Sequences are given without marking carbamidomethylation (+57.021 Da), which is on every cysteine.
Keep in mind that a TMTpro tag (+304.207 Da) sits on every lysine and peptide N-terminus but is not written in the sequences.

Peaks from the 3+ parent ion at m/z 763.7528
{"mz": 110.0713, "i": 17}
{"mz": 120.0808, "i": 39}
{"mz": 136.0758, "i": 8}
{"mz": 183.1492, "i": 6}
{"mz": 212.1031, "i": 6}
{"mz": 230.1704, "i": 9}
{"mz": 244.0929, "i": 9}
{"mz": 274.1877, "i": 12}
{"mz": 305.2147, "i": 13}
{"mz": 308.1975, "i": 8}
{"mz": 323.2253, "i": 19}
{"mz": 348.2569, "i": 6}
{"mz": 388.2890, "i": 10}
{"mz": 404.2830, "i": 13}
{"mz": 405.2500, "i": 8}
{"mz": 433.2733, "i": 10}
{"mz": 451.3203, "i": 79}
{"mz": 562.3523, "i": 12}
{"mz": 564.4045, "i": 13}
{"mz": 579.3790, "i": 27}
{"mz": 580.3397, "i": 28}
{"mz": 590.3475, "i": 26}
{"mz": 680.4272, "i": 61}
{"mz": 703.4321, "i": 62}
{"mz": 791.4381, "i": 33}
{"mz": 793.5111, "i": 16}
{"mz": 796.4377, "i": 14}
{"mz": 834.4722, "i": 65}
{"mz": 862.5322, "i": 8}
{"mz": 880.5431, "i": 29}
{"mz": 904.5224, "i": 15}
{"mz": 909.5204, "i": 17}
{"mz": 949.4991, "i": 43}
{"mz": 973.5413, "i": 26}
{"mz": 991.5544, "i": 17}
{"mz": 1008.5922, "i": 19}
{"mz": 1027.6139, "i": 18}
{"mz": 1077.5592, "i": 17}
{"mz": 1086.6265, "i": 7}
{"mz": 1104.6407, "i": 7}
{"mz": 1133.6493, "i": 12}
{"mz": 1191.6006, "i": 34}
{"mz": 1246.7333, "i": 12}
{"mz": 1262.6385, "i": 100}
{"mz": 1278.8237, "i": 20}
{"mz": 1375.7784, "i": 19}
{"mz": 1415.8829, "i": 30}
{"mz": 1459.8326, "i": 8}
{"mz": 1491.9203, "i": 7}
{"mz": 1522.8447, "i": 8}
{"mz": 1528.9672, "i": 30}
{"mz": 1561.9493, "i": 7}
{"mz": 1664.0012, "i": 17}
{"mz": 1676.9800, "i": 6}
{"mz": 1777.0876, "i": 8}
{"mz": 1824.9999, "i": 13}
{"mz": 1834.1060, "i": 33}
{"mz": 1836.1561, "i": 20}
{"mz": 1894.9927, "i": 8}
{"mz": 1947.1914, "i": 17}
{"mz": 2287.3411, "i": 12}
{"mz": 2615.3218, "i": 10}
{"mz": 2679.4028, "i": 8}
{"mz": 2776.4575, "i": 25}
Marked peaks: 451.3203 (y1 +K), 579.3790 (y2 +Q), 680.4272 (y3 +T), 793.5111 (y4 +L), 880.5431 (y5 +S), 1027.6139 (y6 +F), 404.2830 (b1 +V), 590.3475 (b3 +GE), 703.4321 (b4 +L), 834.4722 (b5 +M), 949.4991 (b6 +D), 1077.5592 (b7 +Q), 1191.6006 (b8 +N), 1262.6385 (b9 +A), 862.5322 (y5-H2O), 562.3523 (a3), 244.0929 (internal DQ), 120.0808 (imm F), 305.2147 (cleaved tag)
Likeliest peptide: VGELMDQNAFSLTQK
Confidence in the match: firm
Molecular formula: C88[13C]14H167N21[15N]4O31S; Precursor error: +1.5 ppm; Bond coverage: 13 of 14; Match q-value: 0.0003; Protein match: General transcription and DNA repair factor IIH subunit TFB5 (Gtf2h5, A6KP01); Position in protein: 57-71; Organism: Rattus norvegicus; Order taken from the database: G2-E3

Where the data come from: The biological material was derived from Rattus norvegicus. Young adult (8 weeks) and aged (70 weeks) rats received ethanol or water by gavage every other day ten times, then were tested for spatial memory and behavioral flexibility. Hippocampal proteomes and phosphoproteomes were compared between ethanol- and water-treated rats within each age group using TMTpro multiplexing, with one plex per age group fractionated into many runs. The sample: material: hippocampus; time: aged (70 weeks old at start); tmt mix: ethanol gavage and water gavage rats; fraction: 7. The digestion used trypsin. The experiment used Q Exactive HF as its mass spectrometer.